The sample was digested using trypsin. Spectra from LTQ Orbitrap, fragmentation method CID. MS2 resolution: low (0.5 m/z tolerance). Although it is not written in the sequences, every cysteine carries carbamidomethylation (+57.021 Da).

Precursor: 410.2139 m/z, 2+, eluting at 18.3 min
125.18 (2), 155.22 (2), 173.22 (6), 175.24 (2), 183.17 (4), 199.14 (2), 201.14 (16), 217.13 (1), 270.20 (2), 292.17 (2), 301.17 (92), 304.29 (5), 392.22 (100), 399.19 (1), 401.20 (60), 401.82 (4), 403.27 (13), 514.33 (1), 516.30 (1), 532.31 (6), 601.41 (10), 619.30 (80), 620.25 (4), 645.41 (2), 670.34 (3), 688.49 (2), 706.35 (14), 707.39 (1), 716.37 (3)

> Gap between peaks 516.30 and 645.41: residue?
Peak-to-peak difference 129.11; matches glutamate (E), residue mass 129.04.

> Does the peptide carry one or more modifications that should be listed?
Negative.

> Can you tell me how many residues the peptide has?
Peptide length = 7 residues.

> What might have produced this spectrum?
  LSSEVER (confident)

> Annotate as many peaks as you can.
- a2+, 173.22
- b2-H2O+, 183.17
- b2+, 201.14
- b3-H2O+, 270.20
- y5-H2O++, 301.17
- y2+, 304.29
- b4-H2O+, 399.19
- parent-H2O++, 401.20
- y3+, 403.27
- y4-H2O+, 514.33
- b5+, 516.30
- y4+, 532.31
- y5-H2O+, 601.41
- y5+, 619.30
- y5+ iso1, 620.25
- b6+, 645.41
- y6+, 706.35
- y6+ iso1, 707.39

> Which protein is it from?
Phototropin-2 (PHOT2, P93025), residues 91 to 97 (shared; other genes: 1).

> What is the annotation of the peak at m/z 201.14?
m/z 201.14 is due to b2+, that is, the first 2 residues (LS), charge 1+.